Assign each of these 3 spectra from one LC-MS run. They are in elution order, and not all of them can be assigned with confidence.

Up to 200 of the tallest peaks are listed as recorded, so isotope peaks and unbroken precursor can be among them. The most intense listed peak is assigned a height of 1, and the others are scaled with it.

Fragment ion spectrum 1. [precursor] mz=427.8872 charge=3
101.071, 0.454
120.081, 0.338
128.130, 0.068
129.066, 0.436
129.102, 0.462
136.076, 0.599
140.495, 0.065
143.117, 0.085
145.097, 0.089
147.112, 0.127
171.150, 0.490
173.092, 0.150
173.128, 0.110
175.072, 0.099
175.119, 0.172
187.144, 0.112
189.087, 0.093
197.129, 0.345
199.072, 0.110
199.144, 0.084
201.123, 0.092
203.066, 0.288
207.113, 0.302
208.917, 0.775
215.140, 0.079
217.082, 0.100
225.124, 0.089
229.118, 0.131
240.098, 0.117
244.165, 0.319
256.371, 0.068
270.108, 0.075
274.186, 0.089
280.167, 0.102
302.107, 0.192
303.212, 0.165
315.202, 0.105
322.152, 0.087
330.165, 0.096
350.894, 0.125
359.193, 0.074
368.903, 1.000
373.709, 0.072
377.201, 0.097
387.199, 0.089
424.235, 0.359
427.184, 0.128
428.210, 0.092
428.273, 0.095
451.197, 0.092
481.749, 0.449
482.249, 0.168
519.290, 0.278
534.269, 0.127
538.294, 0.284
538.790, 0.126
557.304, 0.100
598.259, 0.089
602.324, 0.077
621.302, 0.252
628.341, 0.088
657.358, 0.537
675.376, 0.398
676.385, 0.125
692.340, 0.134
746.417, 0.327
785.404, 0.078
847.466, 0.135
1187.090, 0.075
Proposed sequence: no confident match

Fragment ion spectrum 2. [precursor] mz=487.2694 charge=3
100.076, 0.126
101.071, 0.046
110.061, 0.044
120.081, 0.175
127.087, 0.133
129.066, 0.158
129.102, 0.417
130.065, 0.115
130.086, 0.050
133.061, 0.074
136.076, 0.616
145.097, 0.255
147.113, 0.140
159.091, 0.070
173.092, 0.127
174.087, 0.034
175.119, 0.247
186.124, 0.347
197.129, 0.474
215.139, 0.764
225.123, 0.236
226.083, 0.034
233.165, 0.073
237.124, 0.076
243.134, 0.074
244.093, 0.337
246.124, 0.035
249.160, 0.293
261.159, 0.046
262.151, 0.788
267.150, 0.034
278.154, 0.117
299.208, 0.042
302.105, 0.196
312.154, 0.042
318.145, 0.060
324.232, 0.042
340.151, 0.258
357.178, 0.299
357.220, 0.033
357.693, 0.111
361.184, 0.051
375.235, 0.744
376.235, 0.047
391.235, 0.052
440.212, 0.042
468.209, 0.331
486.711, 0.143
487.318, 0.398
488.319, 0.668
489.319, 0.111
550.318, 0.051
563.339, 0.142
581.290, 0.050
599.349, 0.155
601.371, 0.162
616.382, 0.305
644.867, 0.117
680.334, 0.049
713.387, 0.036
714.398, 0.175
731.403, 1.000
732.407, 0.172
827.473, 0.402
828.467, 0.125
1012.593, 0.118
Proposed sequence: unassigned

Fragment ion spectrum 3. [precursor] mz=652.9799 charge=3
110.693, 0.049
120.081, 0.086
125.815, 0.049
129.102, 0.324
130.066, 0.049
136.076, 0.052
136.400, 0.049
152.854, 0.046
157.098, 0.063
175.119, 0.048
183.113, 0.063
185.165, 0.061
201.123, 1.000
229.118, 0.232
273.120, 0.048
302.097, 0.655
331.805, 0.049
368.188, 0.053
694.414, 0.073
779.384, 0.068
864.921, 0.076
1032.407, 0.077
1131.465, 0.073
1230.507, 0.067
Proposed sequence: DLGNTLIVVEHDEDTMR 0.80
Fragment annotation:
175.119: y1
201.123: a2
229.118: b2
273.120: internal GNT
779.384: y13^2+
864.921: y15^2+
1032.407: y8
1131.465: y9

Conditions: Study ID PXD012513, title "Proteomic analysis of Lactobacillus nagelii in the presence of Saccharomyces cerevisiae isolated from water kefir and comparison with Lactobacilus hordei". Experimental condition: organism: Liquorilactobacillus hordei; strain: TMW 1.1822; material: whole culture cells; treatment: none (single culture); time: 10 hour; medium: water kefir medium. Proteolytic enzyme: trypsin. Run on Q Exactive HF, fragmented with HCD.